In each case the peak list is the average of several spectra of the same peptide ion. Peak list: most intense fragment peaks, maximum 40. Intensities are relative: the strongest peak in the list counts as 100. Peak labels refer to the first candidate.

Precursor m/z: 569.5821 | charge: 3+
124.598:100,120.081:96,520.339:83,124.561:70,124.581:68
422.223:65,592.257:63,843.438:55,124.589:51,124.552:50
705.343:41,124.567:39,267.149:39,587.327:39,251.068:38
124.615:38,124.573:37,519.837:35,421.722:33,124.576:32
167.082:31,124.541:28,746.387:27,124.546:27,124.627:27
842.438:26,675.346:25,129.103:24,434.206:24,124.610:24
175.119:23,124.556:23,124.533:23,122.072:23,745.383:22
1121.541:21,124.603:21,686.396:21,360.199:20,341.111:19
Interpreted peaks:
175.12	y1
360.20	y4
587.33	y6
675.35	y14-H3PO4²⁺
686.40	y7
Leading candidate: QMGN(+0.98)S(+79.97)EVGHVNLGAGR [0.90]
Molecular formula: C65H108N23O27PS
Monoisotopic mass: 1705.7243 Da
Explained intensity: 8%
Backbone bonds with an ion: 4 of 15
Protein: 2,3-bisphosphoglycerate-independent phosphoglycerate mutase (gpmI, P37689)
Order taken from the database: Q1-H9, N11-L12, G13-G15

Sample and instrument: Taxonomy: Escherichia coli. Acquired with HCD fragmentation.